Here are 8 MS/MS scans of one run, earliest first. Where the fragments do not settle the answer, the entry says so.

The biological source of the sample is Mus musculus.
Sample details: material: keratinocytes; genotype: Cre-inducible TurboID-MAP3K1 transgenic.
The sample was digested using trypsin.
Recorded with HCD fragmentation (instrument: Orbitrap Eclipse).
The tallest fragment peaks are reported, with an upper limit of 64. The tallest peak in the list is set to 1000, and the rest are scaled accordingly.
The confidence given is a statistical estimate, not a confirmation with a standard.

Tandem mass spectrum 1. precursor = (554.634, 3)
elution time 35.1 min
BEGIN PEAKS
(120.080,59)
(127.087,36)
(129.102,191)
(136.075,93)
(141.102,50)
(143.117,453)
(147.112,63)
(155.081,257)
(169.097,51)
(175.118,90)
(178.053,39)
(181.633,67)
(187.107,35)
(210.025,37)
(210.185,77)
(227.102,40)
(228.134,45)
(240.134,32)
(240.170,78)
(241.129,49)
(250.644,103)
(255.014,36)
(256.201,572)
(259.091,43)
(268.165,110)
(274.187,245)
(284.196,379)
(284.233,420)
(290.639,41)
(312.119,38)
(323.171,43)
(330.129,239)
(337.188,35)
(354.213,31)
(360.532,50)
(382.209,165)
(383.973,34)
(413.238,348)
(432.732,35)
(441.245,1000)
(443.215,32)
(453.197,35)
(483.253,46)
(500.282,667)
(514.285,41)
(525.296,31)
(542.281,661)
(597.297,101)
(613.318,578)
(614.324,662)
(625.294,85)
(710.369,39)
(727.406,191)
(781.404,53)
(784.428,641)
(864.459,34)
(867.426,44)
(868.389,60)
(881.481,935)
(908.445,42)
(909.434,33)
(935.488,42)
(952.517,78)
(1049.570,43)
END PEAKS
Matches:
#1 (cam)-IIEEAPAPGINPEVR - fair
Fragment assignments:
BEGIN PEAKS
(120.080,59) <?>
(127.087,36) <int. PG-CO>
(129.102,191) <?>
(136.075,93) <?>
(141.102,50) <int. AP-CO>
(143.117,453) <a_1>
(147.112,63) <?>
(155.081,257) <int. PG>
(169.097,51) <int. AP>
(175.118,90) <y_1>
(178.053,39) <?>
(181.633,67) <?>
(187.107,35) <?>
(210.025,37) <?>
(210.185,77) <?>
(227.102,40) <int. PE>
(228.134,45) <int. IN>
(240.134,32) <int. APA>
(240.170,78) <?>
(241.129,49) <?>
(250.644,103) <y_4^2+>
(255.014,36) <?>
(256.201,572) <a_2>
(259.091,43) <int. EE>
(268.165,110) <int. PGI>
(274.187,245) <y_2>
(284.196,379) <b_2>
(284.233,420) <?>
(290.639,41) <?>
(312.119,38) <int. EEA-H2O>
(323.171,43) <int. PAPG>
(330.129,239) <int. EEA>
(337.188,35) <int. APAP>
(354.213,31) <?>
(360.532,50) <?>
(382.209,165) <int. PGIN>
(383.973,34) <?>
(413.238,348) <b_3>
(432.732,35) <y_8-NH3^2+>
(441.245,1000) <y_8^2+>
(443.215,32) <int. IEEA>
(453.197,35) <?>
(483.253,46) <y_4-NH3>
(500.282,667) <y_4>
(514.285,41) <a_4>
(525.296,31) <?>
(542.281,661) <b_4>
(597.297,101) <y_5-NH3>
(613.318,578) <b_5>
(614.324,662) <y_5>
(625.294,85) <?>
(710.369,39) <b_6>
(727.406,191) <y_6>
(781.404,53) <b_7>
(784.428,641) <y_7>
(864.459,34) <y_8-NH3>
(867.426,44) <?>
(868.389,60) <?>
(881.481,935) <y_8>
(908.445,42) <?>
(909.434,33) <?>
(935.488,42) <b_9>
(952.517,78) <y_9>
(1049.570,43) <y_10>
END PEAKS

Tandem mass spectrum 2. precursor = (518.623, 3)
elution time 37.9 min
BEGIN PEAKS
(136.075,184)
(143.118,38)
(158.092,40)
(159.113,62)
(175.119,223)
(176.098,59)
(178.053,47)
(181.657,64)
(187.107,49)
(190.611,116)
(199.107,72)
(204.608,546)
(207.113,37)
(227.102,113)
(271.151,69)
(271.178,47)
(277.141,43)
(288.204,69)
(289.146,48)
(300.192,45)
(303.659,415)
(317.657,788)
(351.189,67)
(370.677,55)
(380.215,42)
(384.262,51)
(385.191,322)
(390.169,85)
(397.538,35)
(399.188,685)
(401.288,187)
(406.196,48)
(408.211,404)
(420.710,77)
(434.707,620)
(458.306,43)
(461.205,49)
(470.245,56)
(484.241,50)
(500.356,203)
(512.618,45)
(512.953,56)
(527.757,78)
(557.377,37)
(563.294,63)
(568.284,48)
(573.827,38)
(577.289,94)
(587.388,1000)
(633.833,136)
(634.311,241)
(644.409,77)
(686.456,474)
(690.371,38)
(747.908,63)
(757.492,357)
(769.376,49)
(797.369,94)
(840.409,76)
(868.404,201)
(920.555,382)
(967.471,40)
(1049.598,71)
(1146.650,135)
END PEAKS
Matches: unidentified

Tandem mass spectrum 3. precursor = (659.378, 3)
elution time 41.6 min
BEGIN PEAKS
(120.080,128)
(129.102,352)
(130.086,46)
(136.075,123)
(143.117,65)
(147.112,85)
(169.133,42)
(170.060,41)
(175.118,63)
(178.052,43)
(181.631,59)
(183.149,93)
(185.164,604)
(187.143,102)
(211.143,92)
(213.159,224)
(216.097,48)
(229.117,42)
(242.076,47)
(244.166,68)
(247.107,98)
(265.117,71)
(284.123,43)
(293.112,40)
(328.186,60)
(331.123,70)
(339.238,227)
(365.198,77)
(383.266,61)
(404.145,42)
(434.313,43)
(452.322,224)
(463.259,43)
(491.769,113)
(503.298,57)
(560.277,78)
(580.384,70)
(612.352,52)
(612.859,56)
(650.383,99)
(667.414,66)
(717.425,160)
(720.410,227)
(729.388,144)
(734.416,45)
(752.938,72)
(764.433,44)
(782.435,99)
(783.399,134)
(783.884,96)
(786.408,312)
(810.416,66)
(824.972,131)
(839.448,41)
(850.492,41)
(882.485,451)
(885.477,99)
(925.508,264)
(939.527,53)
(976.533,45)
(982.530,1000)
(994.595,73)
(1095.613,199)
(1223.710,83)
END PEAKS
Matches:
#1 VLDSGAPIKIPVGPE(cam)TLGR - tentative
Fragment assignments:
BEGIN PEAKS
(120.080,128) <?>
(129.102,352) <?>
(130.086,46) <?>
(136.075,123) <?>
(143.117,65) <?>
(147.112,85) <?>
(169.133,42) <?>
(170.060,41) <?>
(175.118,63) <y_1>
(178.052,43) <?>
(181.631,59) <?>
(183.149,93) <int. PI-CO>
(185.164,604) <a_2>
(187.143,102) <?>
(211.143,92) <int. PI>
(213.159,224) <b_2>
(216.097,48) <int. SGA>
(229.117,42) <int. LD>
(242.076,47) <?>
(244.166,68) <?>
(247.107,98) <?>
(265.117,71) <?>
(284.123,43) <int. PE(cam)>
(293.112,40) <?>
(328.186,60) <b_3>
(331.123,70) <int. DSGA>
(339.238,227) <int. PIK>
(365.198,77) <y_6^2+>
(383.266,61) <?>
(404.145,42) <?>
(434.313,43) <?>
(452.322,224) <int. PIKI>
(463.259,43) <?>
(491.769,113) <y_9^2+>
(503.298,57) <?>
(560.277,78) <?>
(580.384,70) <?>
(612.352,52) <y_11^2+>
(612.859,56) <y_11^2+ 13C>
(650.383,99) <?>
(667.414,66) <?>
(717.425,160) <y_13^2+>
(720.410,227) <?>
(729.388,144) <y_6>
(734.416,45) <?>
(752.938,72) <y_14^2+>
(764.433,44) <?>
(782.435,99) <?>
(783.399,134) <?>
(783.884,96) <?>
(786.408,312) <y_7>
(810.416,66) <?>
(824.972,131) <y_16^2+>
(839.448,41) <?>
(850.492,41) <?>
(882.485,451) <y_17^2+>
(885.477,99) <y_8>
(925.508,264) <?>
(939.527,53) <?>
(976.533,45) <?>
(982.530,1000) <y_9>
(994.595,73) <b_10>
(1095.613,199) <y_10>
(1223.710,83) <y_11>
END PEAKS

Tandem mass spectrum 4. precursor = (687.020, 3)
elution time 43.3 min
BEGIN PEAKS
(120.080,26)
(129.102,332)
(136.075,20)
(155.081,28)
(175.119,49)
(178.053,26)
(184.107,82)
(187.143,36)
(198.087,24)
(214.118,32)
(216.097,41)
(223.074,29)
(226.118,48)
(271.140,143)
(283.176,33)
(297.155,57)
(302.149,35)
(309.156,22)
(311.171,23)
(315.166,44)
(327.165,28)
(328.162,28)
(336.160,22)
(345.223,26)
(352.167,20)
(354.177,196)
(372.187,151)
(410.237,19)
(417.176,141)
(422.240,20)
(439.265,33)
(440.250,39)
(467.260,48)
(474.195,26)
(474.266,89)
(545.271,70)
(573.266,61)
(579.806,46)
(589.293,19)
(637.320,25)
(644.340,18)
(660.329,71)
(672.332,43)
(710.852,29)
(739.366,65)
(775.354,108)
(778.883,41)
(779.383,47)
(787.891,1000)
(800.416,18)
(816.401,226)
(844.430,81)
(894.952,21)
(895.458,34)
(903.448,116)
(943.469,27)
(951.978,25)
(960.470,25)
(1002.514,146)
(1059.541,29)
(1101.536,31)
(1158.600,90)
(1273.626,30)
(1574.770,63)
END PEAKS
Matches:
#1 (cam)-VNTIPGFDGVVKDADEAVR - good
Theoretical neutral mass: 2058.0382 Da
Residues the ladder does not order: G9-V10, A17-V18
Fragment assignments:
BEGIN PEAKS
(120.080,26) <immonium F>
(129.102,332) <a_1>
(136.075,20) <?>
(155.081,28) <int. PG>
(175.119,49) <y_1>
(178.053,26) <?>
(184.107,82) <?>
(187.143,36) <?>
(198.087,24) <int. NT-H2O>
(214.118,32) <?>
(216.097,41) <int. NT>
(223.074,29) <?>
(226.118,48) <?>
(271.140,143) <b_2>
(283.176,33) <?>
(297.155,57) <?>
(302.149,35) <int. PGF>
(309.156,22) <?>
(311.171,23) <?>
(315.166,44) <int. KDA>
(327.165,28) <?>
(328.162,28) <?>
(336.160,22) <?>
(345.223,26) <y_3>
(352.167,20) <?>
(354.177,196) <b_3-H2O>
(372.187,151) <b_3>
(410.237,19) <?>
(417.176,141) <int. PGFD>
(422.240,20) <?>
(439.265,33) <?>
(440.250,39) <?>
(467.260,48) <b_4-H2O>
(474.195,26) <int. PGFDG>
(474.266,89) <y_4>
(545.271,70) <?>
(573.266,61) <int. PGFDGV>
(579.806,46) <y_11^2+>
(589.293,19) <y_5>
(637.320,25) <y_12^2+>
(644.340,18) <?>
(660.329,71) <y_6>
(672.332,43) <?>
(710.852,29) <y_13^2+>
(739.366,65) <y_14^2+>
(775.354,108) <y_7>
(778.883,41) <y_15-H2O^2+>
(779.383,47) <y_15-NH3^2+>
(787.891,1000) <y_15^2+>
(800.416,18) <?>
(816.401,226) <?>
(844.430,81) <y_16^2+>
(894.952,21) <y_17^2+>
(895.458,34) <y_17^2+ 13C>
(903.448,116) <y_8>
(943.469,27) <y_18-NH3^2+>
(951.978,25) <y_18^2+>
(960.470,25) <?>
(1002.514,146) <y_9>
(1059.541,29) <?>
(1101.536,31) <?>
(1158.600,90) <y_11>
(1273.626,30) <y_12>
(1574.770,63) <y_15>
END PEAKS

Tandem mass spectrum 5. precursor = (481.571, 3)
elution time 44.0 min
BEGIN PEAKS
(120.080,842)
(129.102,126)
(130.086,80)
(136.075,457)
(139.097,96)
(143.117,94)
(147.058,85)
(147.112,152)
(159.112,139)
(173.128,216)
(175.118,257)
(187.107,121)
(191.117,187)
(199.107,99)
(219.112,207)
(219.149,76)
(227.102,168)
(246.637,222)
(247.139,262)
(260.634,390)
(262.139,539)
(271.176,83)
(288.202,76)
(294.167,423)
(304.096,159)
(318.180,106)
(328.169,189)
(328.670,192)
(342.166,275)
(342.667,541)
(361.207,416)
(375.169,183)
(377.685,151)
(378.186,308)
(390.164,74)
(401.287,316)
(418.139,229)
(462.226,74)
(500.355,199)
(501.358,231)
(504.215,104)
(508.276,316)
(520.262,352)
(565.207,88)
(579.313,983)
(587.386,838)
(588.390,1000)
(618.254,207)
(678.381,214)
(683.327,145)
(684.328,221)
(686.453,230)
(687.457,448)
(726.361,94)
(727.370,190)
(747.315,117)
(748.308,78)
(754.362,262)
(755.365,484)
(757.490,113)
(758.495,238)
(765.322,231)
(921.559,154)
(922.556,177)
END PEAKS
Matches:
#1 (carb)-TVMENFVAFVDK - good
Theoretical neutral mass: 1441.6912 Da
Residues the ladder does not order: T1-M3
Fragment assignments:
BEGIN PEAKS
(120.080,842) <immonium F>
(129.102,126) <y_1-H2O>
(130.086,80) <y_1-NH3>
(136.075,457) <?>
(139.097,96) <?>
(143.117,94) <?>
(147.058,85) <?>
(147.112,152) <y_1>
(159.112,139) <?>
(173.128,216) <?>
(175.118,257) <?>
(187.107,121) <?>
(191.117,187) <?>
(199.107,99) <?>
(219.112,207) <?>
(219.149,76) <?>
(227.102,168) <?>
(246.637,222) <?>
(247.139,262) <?>
(260.634,390) <?>
(262.139,539) <y_2>
(271.176,83) <?>
(288.202,76) <?>
(294.167,423) <?>
(304.096,159) <?>
(318.180,106) <int. FVA>
(328.169,189) <?>
(328.670,192) <?>
(342.166,275) <?>
(342.667,541) <?>
(361.207,416) <y_3>
(375.169,183) <b_3>
(377.685,151) <?>
(378.186,308) <?>
(390.164,74) <?>
(401.287,316) <?>
(418.139,229) <?>
(462.226,74) <?>
(500.355,199) <?>
(501.358,231) <?>
(504.215,104) <b_4>
(508.276,316) <y_4>
(520.262,352) <?>
(565.207,88) <?>
(579.313,983) <y_5>
(587.386,838) <?>
(588.390,1000) <?>
(618.254,207) <b_5>
(678.381,214) <y_6>
(683.327,145) <?>
(684.328,221) <?>
(686.453,230) <?>
(687.457,448) <?>
(726.361,94) <?>
(727.370,190) <?>
(747.315,117) <b_6-H2O>
(748.308,78) <?>
(754.362,262) <?>
(755.365,484) <?>
(757.490,113) <?>
(758.495,238) <?>
(765.322,231) <b_6>
(921.559,154) <?>
(922.556,177) <?>
END PEAKS

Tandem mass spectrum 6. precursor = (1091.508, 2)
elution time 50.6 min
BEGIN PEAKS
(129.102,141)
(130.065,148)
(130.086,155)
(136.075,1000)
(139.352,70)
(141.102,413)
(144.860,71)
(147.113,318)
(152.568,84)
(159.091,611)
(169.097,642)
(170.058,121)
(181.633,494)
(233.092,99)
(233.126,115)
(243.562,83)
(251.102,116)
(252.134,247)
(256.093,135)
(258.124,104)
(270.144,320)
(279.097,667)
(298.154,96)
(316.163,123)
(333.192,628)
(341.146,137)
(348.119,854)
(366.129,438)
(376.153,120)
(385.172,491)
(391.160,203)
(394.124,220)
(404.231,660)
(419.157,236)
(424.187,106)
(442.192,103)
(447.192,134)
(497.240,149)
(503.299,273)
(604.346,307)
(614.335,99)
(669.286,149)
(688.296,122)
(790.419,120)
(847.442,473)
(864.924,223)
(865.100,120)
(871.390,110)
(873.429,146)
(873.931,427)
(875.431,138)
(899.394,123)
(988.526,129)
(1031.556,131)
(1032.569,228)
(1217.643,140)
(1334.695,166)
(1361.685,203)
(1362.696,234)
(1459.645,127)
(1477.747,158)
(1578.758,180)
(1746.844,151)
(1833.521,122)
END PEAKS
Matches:
#1 YDSAPATDGSGT(fo)ALGWTVAWK - fair
#2 YDSAPATDGS(fo)GTALGWTVAWK - speculative
Fragment assignments for the first candidate:
BEGIN PEAKS
(129.102,141) <y_1-H2O>
(130.065,148) <?>
(130.086,155) <y_1-NH3>
(136.075,1000) <immonium Y>
(139.352,70) <?>
(141.102,413) <int. AP-CO>
(144.860,71) <?>
(147.113,318) <y_1>
(152.568,84) <?>
(159.091,611) <immonium W>
(169.097,642) <int. AP>
(170.058,121) <?>
(181.633,494) <?>
(233.092,99) <?>
(233.126,115) <?>
(243.562,83) <?>
(251.102,116) <a_2>
(252.134,247) <int. PAT-H2O>
(256.093,135) <?>
(258.124,104) <int. AW>
(270.144,320) <int. PAT>
(279.097,667) <b_2>
(298.154,96) <?>
(316.163,123) <y_2-NH3>
(333.192,628) <y_2>
(341.146,137) <?>
(348.119,854) <b_3-H2O>
(366.129,438) <b_3>
(376.153,120) <?>
(385.172,491) <int. PATD>
(391.160,203) <?>
(394.124,220) <?>
(404.231,660) <y_3>
(419.157,236) <b_4-H2O>
(424.187,106) <?>
(442.192,103) <int. PATDG>
(447.192,134) <?>
(497.240,149) <?>
(503.299,273) <y_4>
(604.346,307) <y_5>
(614.335,99) <?>
(669.286,149) <?>
(688.296,122) <b_7-H2O>
(790.419,120) <y_6>
(847.442,473) <y_7>
(864.924,223) <?>
(865.100,120) <?>
(871.390,110) <?>
(873.429,146) <y_17^2+>
(873.931,427) <?>
(875.431,138) <?>
(899.394,123) <?>
(988.526,129) <?>
(1031.556,131) <?>
(1032.569,228) <?>
(1217.643,140) <?>
(1334.695,166) <?>
(1361.685,203) <y_13>
(1362.696,234) <y_13 13C>
(1459.645,127) <?>
(1477.747,158) <?>
(1578.758,180) <?>
(1746.844,151) <?>
(1833.521,122) <?>
END PEAKS

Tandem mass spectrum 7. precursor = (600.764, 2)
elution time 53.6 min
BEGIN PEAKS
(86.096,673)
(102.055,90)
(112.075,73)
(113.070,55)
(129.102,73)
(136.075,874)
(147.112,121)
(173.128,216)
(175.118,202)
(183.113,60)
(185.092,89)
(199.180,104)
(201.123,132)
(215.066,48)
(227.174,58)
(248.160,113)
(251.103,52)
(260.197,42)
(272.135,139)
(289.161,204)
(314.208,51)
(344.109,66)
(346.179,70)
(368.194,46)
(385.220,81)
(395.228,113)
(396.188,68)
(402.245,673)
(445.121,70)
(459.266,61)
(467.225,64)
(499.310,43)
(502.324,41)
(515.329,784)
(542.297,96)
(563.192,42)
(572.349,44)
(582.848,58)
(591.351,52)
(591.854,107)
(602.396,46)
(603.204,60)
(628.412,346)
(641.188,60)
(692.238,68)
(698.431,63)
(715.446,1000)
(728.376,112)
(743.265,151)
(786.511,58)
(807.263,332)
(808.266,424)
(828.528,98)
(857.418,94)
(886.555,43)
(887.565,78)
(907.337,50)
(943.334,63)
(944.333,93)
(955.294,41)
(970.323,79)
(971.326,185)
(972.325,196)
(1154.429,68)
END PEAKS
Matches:
#1 (fo)-DAEEWFFTK - speculative
Fragment assignments:
BEGIN PEAKS
(86.096,673) <?>
(102.055,90) <immonium E>
(112.075,73) <?>
(113.070,55) <?>
(129.102,73) <y_1-H2O>
(136.075,874) <?>
(147.112,121) <y_1>
(173.128,216) <?>
(175.118,202) <?>
(183.113,60) <?>
(185.092,89) <?>
(199.180,104) <?>
(201.123,132) <?>
(215.066,48) <b_2>
(227.174,58) <?>
(248.160,113) <y_2>
(251.103,52) <?>
(260.197,42) <?>
(272.135,139) <?>
(289.161,204) <?>
(314.208,51) <?>
(344.109,66) <b_3>
(346.179,70) <?>
(368.194,46) <?>
(385.220,81) <?>
(395.228,113) <y_3>
(396.188,68) <?>
(402.245,673) <?>
(445.121,70) <?>
(459.266,61) <?>
(467.225,64) <?>
(499.310,43) <?>
(502.324,41) <?>
(515.329,784) <?>
(542.297,96) <y_4>
(563.192,42) <?>
(572.349,44) <?>
(582.848,58) <?>
(591.351,52) <?>
(591.854,107) <?>
(602.396,46) <?>
(603.204,60) <?>
(628.412,346) <?>
(641.188,60) <?>
(692.238,68) <?>
(698.431,63) <?>
(715.446,1000) <?>
(728.376,112) <y_5>
(743.265,151) <?>
(786.511,58) <?>
(807.263,332) <?>
(808.266,424) <?>
(828.528,98) <?>
(857.418,94) <y_6>
(886.555,43) <?>
(887.565,78) <?>
(907.337,50) <?>
(943.334,63) <?>
(944.333,93) <?>
(955.294,41) <?>
(970.323,79) <?>
(971.326,185) <?>
(972.325,196) <?>
(1154.429,68) <?>
END PEAKS

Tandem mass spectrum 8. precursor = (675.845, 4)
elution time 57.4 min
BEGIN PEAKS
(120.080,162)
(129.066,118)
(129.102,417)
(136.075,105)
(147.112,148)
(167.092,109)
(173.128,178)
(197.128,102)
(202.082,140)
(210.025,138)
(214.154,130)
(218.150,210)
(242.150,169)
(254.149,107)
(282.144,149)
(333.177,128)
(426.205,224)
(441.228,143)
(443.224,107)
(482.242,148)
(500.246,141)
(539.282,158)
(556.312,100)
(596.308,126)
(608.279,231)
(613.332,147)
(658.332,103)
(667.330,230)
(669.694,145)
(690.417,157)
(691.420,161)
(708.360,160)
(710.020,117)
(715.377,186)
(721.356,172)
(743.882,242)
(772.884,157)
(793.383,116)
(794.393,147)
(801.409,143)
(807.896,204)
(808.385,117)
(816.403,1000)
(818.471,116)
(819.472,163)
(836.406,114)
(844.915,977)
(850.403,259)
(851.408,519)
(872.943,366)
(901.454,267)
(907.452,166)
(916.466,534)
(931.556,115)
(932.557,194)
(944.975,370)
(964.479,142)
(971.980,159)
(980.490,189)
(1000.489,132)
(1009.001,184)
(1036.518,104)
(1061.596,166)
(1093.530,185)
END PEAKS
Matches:
#1 QISNLQQSISDAEQRGE(cam)NALKDAK - speculative
#2 QISNLQQSISDAE(cam)QRGENALKDAK - speculative
#3 QISNLQQSISDAEQRGENALK(cam)DAK - speculative
Fragment assignments for the first candidate:
BEGIN PEAKS
(120.080,162) <?>
(129.066,118) <?>
(129.102,417) <y_1-H2O>
(136.075,105) <?>
(147.112,148) <y_1>
(167.092,109) <y_3^2+>
(173.128,178) <?>
(197.128,102) <?>
(202.082,140) <?>
(210.025,138) <?>
(214.154,130) <a_2>
(218.150,210) <y_2>
(242.150,169) <b_2>
(254.149,107) <?>
(282.144,149) <?>
(333.177,128) <y_3>
(426.205,224) <?>
(441.228,143) <?>
(443.224,107) <b_4>
(482.242,148) <?>
(500.246,141) <?>
(539.282,158) <b_5-NH3>
(556.312,100) <b_5>
(596.308,126) <?>
(608.279,231) <?>
(613.332,147) <?>
(658.332,103) <?>
(667.330,230) <?>
(669.694,145) <?>
(690.417,157) <?>
(691.420,161) <?>
(708.360,160) <y_12^2+>
(710.020,117) <?>
(715.377,186) <?>
(721.356,172) <?>
(743.882,242) <y_13^2+>
(772.884,157) <?>
(793.383,116) <?>
(794.393,147) <?>
(801.409,143) <?>
(807.896,204) <?>
(808.385,117) <?>
(816.403,1000) <?>
(818.471,116) <?>
(819.472,163) <?>
(836.406,114) <y_15-NH3^2+>
(844.915,977) <y_15^2+>
(850.403,259) <?>
(851.408,519) <?>
(872.943,366) <?>
(901.454,267) <y_16^2+>
(907.452,166) <?>
(916.466,534) <?>
(931.556,115) <?>
(932.557,194) <?>
(944.975,370) <y_17^2+>
(964.479,142) <?>
(971.980,159) <?>
(980.490,189) <?>
(1000.489,132) <y_18-NH3^2+>
(1009.001,184) <y_18^2+>
(1036.518,104) <?>
(1061.596,166) <?>
(1093.530,185) <?>
END PEAKS